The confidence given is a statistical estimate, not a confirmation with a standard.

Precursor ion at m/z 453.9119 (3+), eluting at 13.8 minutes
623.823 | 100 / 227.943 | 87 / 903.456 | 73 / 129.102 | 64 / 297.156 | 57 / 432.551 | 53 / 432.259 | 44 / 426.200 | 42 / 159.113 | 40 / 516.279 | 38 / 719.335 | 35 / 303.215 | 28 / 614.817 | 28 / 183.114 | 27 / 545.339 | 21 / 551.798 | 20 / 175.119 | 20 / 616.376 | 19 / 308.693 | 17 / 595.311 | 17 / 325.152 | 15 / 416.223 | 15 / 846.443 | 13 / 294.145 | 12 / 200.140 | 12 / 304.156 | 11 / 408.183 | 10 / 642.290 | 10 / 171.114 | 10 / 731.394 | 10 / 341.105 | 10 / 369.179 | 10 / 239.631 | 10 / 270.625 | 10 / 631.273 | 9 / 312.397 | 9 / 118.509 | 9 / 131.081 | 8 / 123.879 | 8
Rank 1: IGSAKGDDALEKR
Confidence: secure, 99%
Molecular formula: C56H98N18O21
Calculated monoisotopic mass: 1358.7154 Da
Intensity explained: 46%
Bond coverage: 12 of 12
Order taken from the database: none
Explained peaks:
171.11  b2
175.12  y1
200.14  internal-AK
303.22  y2
308.69  y5++
432.26  y3
516.28  y9++
545.34  y4
551.80  y10++
595.31  y11++
614.82  y12-H2O++
616.38  y5
623.82  y12++
731.39  y6
846.44  y7
903.46  y8

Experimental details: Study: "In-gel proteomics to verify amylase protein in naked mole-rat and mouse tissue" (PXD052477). The study's record names Mus musculus and Heterocephalus glaber. Experimental condition: extract: in-gel tryptic digest. Protein cleavage by trypsin. Measured on Orbitrap Exploris 480 (HCD).